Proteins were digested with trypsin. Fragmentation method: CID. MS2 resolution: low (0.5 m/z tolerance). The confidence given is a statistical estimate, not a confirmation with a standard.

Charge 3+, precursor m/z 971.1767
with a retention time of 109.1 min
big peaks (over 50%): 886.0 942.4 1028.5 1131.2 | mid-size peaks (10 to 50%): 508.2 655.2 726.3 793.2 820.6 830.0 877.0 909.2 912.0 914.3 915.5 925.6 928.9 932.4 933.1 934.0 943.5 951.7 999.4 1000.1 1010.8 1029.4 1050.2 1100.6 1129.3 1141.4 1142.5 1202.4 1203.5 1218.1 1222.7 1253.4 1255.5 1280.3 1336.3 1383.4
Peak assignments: 508.2 -> y4; 655.2 -> y5 +F; 726.3 -> y6 +A; 914.3 -> y8 +GM; 1028.5 -> y10 +GG; 1141.4 -> y11 +I; 928.9 -> y17^2; 1222.7 -> y22^2; 886.0 -> b15^2; 942.4 -> b16^2 +I; 999.4 -> b18^2 +GG; 1129.3 -> b21^2 +GMA; 1202.4 -> b22^2 +F; 1253.4 -> b23^2 +T; 1383.4 -> b25^2 +FL; 820.6 -> b14-H2O^2; 877.0 -> b15-H2O^2; 1029.4 -> y10 13C; 1142.5 -> y11 13C
Top hit: IQLINNMLDKVN[+0.9840]EMIIGGGMAFTFLK
Confidence: weak, 45%
Runners-up: IQLIN[+0.9840]NMLDKVNEMIIGGGMAFTFLK (very weak, 15%); IQLINN[+0.9840]MLDKVNEMIIGGGMAFTFLK (very weak, 15%)
Measured neutral mass: 2910.508 Da